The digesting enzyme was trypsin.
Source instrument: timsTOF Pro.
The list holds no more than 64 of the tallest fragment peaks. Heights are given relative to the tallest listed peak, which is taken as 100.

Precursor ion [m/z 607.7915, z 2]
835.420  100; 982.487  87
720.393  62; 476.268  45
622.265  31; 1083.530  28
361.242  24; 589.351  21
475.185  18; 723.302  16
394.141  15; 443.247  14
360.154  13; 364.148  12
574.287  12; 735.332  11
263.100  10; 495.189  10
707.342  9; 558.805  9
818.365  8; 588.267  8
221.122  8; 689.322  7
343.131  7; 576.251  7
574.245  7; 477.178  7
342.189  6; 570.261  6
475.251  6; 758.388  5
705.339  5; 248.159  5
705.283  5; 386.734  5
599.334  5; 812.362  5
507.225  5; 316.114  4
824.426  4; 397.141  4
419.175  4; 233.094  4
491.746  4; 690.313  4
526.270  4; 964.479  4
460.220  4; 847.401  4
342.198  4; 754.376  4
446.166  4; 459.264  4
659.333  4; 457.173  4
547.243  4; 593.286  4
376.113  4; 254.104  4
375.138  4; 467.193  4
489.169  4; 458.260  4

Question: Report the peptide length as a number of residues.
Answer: The peptide has 10 residues.

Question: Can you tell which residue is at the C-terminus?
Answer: Lysine, i.e. K.

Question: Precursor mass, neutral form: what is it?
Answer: Applying (m/z − 1.00728) × 2 yields 1213.568 Da.

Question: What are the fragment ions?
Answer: y(2) = 248.159, y(3) = 361.242, y(4) = 476.268, y(5) = 589.351, y(6) = 720.393, y(7) = 835.420, y(8) = 982.487, y(8)++ = 491.746, y(9) = 1083.530, b(2) = 233.094, b(4) = 495.189, y(4)-H2O = 458.260, y(8)-H2O = 964.479, b(4)-H2O = 477.178, a(4) = 467.193, int. FD = 263.100, int. LDL = 342.198, int. DML = 360.154, int. TFD = 364.148, int. FDM = 394.141, int. LDLT = 443.247, int. DMLD = 475.185, int. FDML = 507.225

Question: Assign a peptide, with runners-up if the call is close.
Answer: MTFDMLDLTK
Probability correct: 0.99
Could also be: -

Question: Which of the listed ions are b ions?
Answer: b2 and b4.

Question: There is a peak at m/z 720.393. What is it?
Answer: The ion y(6) accounts for m/z 720.393: the last 6 residues (MLDLTK), charge 1+.